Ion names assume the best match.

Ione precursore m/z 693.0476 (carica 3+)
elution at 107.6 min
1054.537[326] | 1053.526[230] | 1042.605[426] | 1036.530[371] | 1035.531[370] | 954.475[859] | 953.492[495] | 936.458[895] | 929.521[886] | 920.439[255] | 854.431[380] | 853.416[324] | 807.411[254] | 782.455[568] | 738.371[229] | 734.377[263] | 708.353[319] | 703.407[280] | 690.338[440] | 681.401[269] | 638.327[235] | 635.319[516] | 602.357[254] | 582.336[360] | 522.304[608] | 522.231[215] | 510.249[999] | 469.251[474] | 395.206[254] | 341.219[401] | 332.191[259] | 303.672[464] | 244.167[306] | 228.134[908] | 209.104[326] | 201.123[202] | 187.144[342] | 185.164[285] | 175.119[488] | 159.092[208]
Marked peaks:
- 332.191: y4
- 469.251: y5 +H
- 582.336: y6 +L
- 681.401: y7 +V
- 782.455: y8 +T
- 929.521: y9 +F
- 1042.605: y10 +I
- 209.104: b2 +HA
- 510.249: b5 +MGI
- 708.353: b7 +PT
- 807.411: b8 +V
- 936.458: b9 +E
- 1035.531: b10 +V
- 690.338: b7-H2O
- 395.206: b8-H2O^2
- 201.123: internal TV
- 1036.530: b10 13C
Sequence: HAMGIPTVEVIFTVLHAGGK (99%)
Mods: none | Chemical formula: C95H153N25O25S | Mass error: +0.9 ppm | Protein match: DNA topoisomerase 4 subunit B (parE, A0AAX1K4A9) | Location: 88-107 | Organism: Streptococcus mutans | Residues whose order the peaks leave open: H1-A2, M3-I5, P6-T7, A17-K20

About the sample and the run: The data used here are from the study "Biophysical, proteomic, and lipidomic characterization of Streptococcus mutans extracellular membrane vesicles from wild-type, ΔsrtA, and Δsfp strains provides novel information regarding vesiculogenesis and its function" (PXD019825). The biological material was derived from Streptococcus mutans serotype C. Recorded for this sample: material: cytoplasmic membrane; medium: Terleckyj defined medium; genotype: wild type. The sample was digested using trypsin. Tandem mass spectra were obtained on Q Exactive HF.